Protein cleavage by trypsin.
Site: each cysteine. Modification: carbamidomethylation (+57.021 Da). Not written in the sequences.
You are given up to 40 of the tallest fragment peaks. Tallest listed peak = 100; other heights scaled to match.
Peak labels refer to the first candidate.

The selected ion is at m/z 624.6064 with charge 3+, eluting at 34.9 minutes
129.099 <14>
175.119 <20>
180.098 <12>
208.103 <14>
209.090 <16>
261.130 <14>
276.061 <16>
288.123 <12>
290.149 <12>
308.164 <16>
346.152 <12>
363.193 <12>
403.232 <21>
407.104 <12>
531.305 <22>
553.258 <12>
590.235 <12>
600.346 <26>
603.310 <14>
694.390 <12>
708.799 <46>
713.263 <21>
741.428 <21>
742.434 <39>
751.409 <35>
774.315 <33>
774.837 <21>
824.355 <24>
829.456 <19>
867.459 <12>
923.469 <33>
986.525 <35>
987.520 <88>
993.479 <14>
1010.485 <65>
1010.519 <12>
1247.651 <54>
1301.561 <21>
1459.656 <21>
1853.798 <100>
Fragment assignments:
  175.12 y1
  290.15 y2
  403.23 y3
  694.39 y5
  751.41 y6
  923.47 y8
  1010.49 y9
  1301.56 y11
  708.80 y12++
  774.32 y13++
  993.48 y9-NH3
  209.09 b2-NH3
  308.16 b3-NH3
  276.06 internal DC
  407.10 internal MDC
Suggested sequence: QPVMDCMSGDGYKLDR
Assignment confidence: 99%
Modifications: only the fixed ones
Chemical formula: C76H122N22O27S3
Monoisotopic mass: 1870.8012 Da
Error: -2.0 ppm
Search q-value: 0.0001
Neutral mass: 1870.797 Da
Stretches of unproven order: Q1-V3, C6-M7, G9-D10, Y12-K13